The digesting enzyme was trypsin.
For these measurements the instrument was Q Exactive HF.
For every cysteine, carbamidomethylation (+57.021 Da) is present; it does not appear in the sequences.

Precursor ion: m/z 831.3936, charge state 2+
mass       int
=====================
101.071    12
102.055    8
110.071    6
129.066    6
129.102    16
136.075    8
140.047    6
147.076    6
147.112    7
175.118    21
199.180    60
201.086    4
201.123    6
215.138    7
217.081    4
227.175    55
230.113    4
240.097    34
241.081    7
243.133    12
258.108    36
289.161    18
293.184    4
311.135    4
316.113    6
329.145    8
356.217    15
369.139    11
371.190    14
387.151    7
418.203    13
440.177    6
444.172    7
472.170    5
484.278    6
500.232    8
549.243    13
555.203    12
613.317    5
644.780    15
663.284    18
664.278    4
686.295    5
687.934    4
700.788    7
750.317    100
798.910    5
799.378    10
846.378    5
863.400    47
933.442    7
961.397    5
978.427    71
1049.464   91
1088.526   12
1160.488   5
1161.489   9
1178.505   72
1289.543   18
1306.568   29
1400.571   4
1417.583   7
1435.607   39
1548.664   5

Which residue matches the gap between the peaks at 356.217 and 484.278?
A gap of 128.061 fits glutamine (Q), residue mass 128.059.

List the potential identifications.
ILEQEADISNMENR
Estimated confidence: 99%

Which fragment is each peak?
- Q immonium, 101.071
- E immonium, 102.055
- y(1), 175.118
- a(2), 199.180
- int. EA, 201.086
- int. IS, 201.123
- int. LE-CO, 215.138
- b(2), 227.175
- int. EQ-CO, 230.113
- int. EQ-H2O, 240.097
- int. LE, 243.133
- int. EQ, 258.108
- y(2), 289.161
- int. QEA-H2O, 311.135
- int. EAD, 316.113
- int. QEA, 329.145
- b(3), 356.217
- int. EQE-H2O, 369.139
- int. LEQ, 371.190
- int. EQE, 387.151
- y(3), 418.203
- int. QEAD, 444.172
- b(4), 484.278
- int. LEQE, 500.232
- y(4), 549.243
- b(5), 613.317
- y(11)-H2O++, 644.780
- y(5), 663.284
- y(6), 750.317
- b(7), 799.378
- y(7)-NH3, 846.378
- y(7), 863.400
- y(8)-NH3, 961.397
- y(8), 978.427
- y(9), 1049.464
- y(10)-H2O, 1160.488
- y(10)-NH3, 1161.489
- y(10), 1178.505
- y(11)-NH3, 1289.543
- y(11), 1306.568
- y(12)-H2O, 1417.583
- y(12), 1435.607

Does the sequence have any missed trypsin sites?
There are none.

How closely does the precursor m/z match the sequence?
The error is 0.0 ppm, given a calculated m/z of 831.3936.